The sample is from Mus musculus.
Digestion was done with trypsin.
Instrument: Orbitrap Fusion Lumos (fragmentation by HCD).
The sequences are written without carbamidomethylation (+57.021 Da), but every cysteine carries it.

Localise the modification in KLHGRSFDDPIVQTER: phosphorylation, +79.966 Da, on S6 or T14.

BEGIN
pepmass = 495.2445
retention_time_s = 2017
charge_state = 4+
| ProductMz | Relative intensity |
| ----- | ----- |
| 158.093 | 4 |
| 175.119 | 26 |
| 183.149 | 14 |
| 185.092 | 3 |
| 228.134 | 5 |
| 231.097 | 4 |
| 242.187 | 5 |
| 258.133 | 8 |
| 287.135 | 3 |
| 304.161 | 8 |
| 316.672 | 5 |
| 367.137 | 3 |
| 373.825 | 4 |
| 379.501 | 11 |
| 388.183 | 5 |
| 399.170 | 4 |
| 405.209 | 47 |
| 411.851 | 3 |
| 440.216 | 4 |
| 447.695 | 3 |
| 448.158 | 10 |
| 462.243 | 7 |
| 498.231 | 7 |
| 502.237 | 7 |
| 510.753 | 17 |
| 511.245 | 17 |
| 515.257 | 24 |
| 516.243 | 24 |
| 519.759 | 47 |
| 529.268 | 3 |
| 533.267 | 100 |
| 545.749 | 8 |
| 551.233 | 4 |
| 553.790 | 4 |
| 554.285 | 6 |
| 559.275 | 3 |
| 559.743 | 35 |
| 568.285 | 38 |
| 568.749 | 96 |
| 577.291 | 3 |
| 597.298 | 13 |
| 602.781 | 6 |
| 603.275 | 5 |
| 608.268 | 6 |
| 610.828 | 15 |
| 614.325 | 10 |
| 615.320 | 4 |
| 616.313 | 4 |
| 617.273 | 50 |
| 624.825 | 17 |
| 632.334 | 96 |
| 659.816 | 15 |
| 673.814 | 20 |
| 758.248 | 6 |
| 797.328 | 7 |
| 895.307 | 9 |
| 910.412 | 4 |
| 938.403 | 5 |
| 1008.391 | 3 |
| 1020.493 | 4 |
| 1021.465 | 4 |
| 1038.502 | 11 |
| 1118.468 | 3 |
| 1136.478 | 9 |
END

Result: site S6, KLHGRS(ph)FDDPIVQTER. S6, not T14, is consistent with y4 at 533.267, b9(2+) at 568.749 and y5 at 632.334.

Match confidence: 99%
Ion assignments: y4 533.267; y5 632.334; b9(2+) 568.749; b10(2+) 617.273; y3 405.209; b9-H3PO4(2+) 519.759; b10-H3PO4(2+) 568.285; b9-H2O(2+) 559.743; y1 175.119; y4-NH3 516.243; y4-H2O 515.257; b11(2+) 673.814; b11-H3PO4(2+) 624.825; b9(3+) 379.501; b9-H3PO4 1038.502; y5-H2O 614.325; b9 1136.478; y2 304.161; y4-H2O(2+) 258.133; b8-H3PO4(2+) 462.243; b10-H2O(2+) 608.268; y3-NH3 388.183; y5(2+) 316.672; internal-VQ 228.134; b2 242.187; y1-NH3 158.093; b8 1021.465; internal-TE 231.097; y2-NH3 287.135; b9-H2O 1118.468; b10(3+) 411.851